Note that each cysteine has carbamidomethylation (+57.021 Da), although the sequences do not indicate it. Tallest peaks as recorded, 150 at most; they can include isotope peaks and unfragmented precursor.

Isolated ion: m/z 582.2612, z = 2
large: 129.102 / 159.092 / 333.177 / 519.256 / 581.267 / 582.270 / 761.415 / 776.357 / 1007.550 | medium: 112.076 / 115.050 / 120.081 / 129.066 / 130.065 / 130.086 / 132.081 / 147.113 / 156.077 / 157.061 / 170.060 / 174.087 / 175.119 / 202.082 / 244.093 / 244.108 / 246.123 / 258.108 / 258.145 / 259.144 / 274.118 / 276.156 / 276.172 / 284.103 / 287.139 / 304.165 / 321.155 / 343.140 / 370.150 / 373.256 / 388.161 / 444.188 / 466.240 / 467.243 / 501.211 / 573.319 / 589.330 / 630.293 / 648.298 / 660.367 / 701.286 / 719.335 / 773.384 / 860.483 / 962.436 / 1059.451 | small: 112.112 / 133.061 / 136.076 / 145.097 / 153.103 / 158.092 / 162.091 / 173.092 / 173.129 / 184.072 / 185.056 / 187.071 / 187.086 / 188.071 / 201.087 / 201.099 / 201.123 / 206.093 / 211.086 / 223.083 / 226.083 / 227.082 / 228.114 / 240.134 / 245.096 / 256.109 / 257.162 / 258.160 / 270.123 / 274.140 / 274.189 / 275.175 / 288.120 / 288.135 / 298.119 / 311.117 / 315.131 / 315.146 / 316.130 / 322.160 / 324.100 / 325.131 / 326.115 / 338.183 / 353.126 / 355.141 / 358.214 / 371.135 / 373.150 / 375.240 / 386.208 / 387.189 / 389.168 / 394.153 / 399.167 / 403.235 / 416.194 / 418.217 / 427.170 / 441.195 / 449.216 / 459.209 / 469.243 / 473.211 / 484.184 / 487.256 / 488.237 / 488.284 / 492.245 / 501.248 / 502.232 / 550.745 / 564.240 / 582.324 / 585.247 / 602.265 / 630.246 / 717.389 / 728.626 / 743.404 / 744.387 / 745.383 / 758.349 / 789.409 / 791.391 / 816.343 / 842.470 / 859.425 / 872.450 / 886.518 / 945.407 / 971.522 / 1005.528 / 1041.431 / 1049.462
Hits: {"NSWGAQ[+0.9840]WGEK": 0.99}
Formula: C52H70N14O17 | Calculated mass: 1162.5043 Da | Share of listed intensity explained: 43% | Protein's organism: Homo sapiens | Order not fixed by the main ion series: none
Peak assignments: internal-GA (129.066), y1-H2O (129.102), y1-NH3 (130.086), y1 (147.113), Imm-W (159.092), internal-AQ[+0.9840]-CO (173.092), a2 (174.087), b2-H2O (184.072), b2-NH3 (185.056), internal-GE (187.071), internal-AQ[+0.9840] (201.087), b2 (202.082), internal-WG (244.108), internal-SW-CO (246.123), internal-SW-H2O (256.109), internal-GAQ[+0.9840] (258.108), y2-H2O (258.145), internal-SW (274.118), y2 (276.156), internal-Q[+0.9840]W-CO (288.135), internal-WGA (315.146), internal-Q[+0.9840]W (316.130), y3 (333.177), b3-H2O (370.150), b3-NH3 (371.135), internal-Q[+0.9840]WG (373.150), b3 (388.161), b3 M+1 (389.168), b4-H2O (427.170), internal-WGAQ[+0.9840] (444.188), y8-NH3++ (473.211), y4-H2O (501.248), y4-NH3 (502.232), y4 (519.256), y5-H2O (630.293), y5 (648.298), y6 (719.335), y7-H2O (758.349), y7 (776.357), y8-NH3 (945.407), y8 (962.436), y9 (1049.462)

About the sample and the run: Origin (species): Homo sapiens. Sample details: clinical group: histologically normal; time: adult; material: CD8+ T cells; extract: basic reversed-phase peptide fractionation; method: basic reversed-phase fractionation, LTQ Orbitrap Elite; fraction: 05. Protease: trypsin. Note that fragmentation was by HCD.